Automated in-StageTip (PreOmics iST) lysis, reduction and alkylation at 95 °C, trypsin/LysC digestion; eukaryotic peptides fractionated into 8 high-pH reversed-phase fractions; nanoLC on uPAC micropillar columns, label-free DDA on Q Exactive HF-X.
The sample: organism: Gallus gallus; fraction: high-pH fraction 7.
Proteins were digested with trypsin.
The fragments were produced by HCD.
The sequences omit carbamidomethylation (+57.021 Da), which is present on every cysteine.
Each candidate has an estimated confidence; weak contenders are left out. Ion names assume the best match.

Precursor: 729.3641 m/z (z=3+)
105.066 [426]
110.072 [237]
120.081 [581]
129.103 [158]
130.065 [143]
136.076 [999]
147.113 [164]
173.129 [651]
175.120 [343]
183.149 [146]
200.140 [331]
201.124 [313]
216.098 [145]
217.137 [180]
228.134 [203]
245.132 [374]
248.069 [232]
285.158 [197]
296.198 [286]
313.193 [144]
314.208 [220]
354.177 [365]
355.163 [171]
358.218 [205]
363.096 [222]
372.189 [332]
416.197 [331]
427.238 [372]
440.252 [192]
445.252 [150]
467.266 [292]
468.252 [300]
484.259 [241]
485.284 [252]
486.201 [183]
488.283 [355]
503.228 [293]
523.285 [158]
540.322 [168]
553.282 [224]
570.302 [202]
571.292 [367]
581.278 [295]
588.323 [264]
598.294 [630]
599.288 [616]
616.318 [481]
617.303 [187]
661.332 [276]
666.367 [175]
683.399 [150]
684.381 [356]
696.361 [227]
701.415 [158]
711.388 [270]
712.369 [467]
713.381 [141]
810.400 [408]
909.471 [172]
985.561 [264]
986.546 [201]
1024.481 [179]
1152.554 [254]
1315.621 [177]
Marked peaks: y1 at 147.11; y6 at 696.36; y7 at 810.40; y8 at 909.47; y11 at 1152.55; y12 at 1315.62; b2 at 228.13; b6 at 661.33; y1-H2O at 129.10; a2 at 200.14; int. VNGT at 372.19; immonium F at 120.08; immonium Y at 136.08
Top hit: NLTFNAPIYGADVNGTLYDK
Conf.: good
Other candidates: n/a
Elemental formula: C99H148N24O32
Share of listed intensity explained: 24%
Cleavages seen: 8 of 19
From protein: Lysine-specific demethylase 4A (KDM4A, E1C6D5)
Protein positions: 124-143
Precursor neutral mass: 2185.070 Da
Order taken from the database: N1-L2, T3-A6, P7-I8, G10-D12, G15-D19